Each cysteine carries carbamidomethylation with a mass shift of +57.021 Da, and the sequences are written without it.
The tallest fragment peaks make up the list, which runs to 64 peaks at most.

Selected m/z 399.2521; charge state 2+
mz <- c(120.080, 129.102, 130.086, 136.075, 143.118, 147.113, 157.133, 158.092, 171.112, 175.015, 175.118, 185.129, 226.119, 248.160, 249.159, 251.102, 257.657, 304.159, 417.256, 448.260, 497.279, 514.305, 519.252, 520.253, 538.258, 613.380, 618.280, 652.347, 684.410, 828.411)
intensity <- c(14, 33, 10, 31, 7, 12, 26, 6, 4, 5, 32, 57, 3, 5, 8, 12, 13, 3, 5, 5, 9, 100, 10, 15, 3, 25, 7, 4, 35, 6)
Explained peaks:
| m/z | ion |
|---|---|
| 175.118 | y1 |
| 417.256 | y3 |
| 514.305 | y4 |
| 257.657 | y4^2 |
| 613.380 | y5 |
| 684.410 | y6 |
| 185.129 | b2 |
| 158.092 | y1-NH3 |
| 497.279 | y4-NH3 |
| 157.133 | a2 |
| 143.118 | int(AV-CO) |
| 171.112 | int(AV) |
Proposed sequence: IAVPNKR (prob. 85%); else LAVPNKR (prob. 15%)
Formula: C35H64N12O9 | Error: -2.8 ppm | Explained intensity: 63% | Bond coverage: 5 of 6 | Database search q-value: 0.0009 | Measured neutral mass: 796.490 Da | Residues the ladder does not order: N5-K6

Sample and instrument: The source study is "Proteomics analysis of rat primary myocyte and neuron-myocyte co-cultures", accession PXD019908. In terms of species, the sample is from Rattus norvegicus. The sample was digested using trypsin. Instrument for these spectra: Q Exactive.